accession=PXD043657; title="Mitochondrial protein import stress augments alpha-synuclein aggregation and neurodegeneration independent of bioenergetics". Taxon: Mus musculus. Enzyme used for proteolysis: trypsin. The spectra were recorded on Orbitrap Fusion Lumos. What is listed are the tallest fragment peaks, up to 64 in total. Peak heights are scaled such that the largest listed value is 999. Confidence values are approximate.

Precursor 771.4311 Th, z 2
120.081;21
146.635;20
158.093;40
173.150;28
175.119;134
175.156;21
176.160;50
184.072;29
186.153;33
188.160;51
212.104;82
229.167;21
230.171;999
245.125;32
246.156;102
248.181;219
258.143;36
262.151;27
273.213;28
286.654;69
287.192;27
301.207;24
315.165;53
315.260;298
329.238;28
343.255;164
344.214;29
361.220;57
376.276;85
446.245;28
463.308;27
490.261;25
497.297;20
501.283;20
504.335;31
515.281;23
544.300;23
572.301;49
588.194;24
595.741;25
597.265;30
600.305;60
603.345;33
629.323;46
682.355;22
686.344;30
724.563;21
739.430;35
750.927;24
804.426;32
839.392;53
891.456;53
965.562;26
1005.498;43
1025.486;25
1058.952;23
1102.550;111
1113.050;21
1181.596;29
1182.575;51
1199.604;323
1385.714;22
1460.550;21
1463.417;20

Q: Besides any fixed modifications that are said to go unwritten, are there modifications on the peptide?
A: Modified: yes (a TMT 6/10/11-plex tag on the N-terminus).

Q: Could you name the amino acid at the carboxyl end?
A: Arginine, i.e. R.

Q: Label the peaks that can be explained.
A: 175.12 [y(1)], 262.15 [y(2)], 361.22 [y(3)], 490.26 [y(4)], 603.35 [y(5)], 804.43 [y(7)], 891.46 [y(8)], 1005.50 [y(9)], 1102.55 [y(10)], 1199.60 [y(11)], 600.31 [y(11)(2+)], 343.26 [b(1)], 158.09 [y(1)-NH3], 245.13 [y(2)-NH3], 1181.60 [y(11)-H2O], 1182.58 [y(11)-NH3], 315.26 [a(1)], 315.17 [int(SNL)], 597.27 [int(PPNSSN)], 230.17 [intact tag]

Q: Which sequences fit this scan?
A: [TMT6plex]-IPPNSSNLEVSR - almost certain

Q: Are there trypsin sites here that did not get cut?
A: No.

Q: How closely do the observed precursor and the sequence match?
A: The error is +4.2 ppm relative to the theoretical m/z of 771.4279.

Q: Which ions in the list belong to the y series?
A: y1, y2, y3, y4, y5, y7, y8, y9, y10 and y11.